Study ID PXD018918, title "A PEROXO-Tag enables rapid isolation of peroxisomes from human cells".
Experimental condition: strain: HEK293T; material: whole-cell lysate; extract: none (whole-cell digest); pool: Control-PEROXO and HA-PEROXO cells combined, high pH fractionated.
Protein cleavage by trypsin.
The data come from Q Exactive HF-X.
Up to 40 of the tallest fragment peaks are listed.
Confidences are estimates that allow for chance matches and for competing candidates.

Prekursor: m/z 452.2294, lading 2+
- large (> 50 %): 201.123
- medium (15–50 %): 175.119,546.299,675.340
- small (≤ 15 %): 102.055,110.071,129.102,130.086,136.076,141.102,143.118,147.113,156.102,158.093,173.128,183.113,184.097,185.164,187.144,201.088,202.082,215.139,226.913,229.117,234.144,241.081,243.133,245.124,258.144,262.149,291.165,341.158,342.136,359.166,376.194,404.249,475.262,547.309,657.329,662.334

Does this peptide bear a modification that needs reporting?
Nope.

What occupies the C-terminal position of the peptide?
R (arginine).

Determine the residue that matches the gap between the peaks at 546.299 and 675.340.
Gap of 129.041 observed, consistent with residue mass 129.043 for glutamate (E).

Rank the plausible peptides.
#1 DLEAVNSR, probability 0.99

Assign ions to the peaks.
201.123 → a2+
546.299 → y5+
175.119 → y1+
675.340 → y6+
475.262 → y4+
229.117 → b2+
376.194 → y3+
215.139 → int. LE-CO
359.166 → y3-NH3+
102.055 → E immonium
158.093 → y1-NH3+
657.329 → y6-H2O+
243.133 → int. LE
262.149 → y2+
202.082 → int. NS
245.124 → y2-NH3+
201.088 → int. EA

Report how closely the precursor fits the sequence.
The theoretical value, m/z 452.2302, yields a relative error of -1.7 ppm.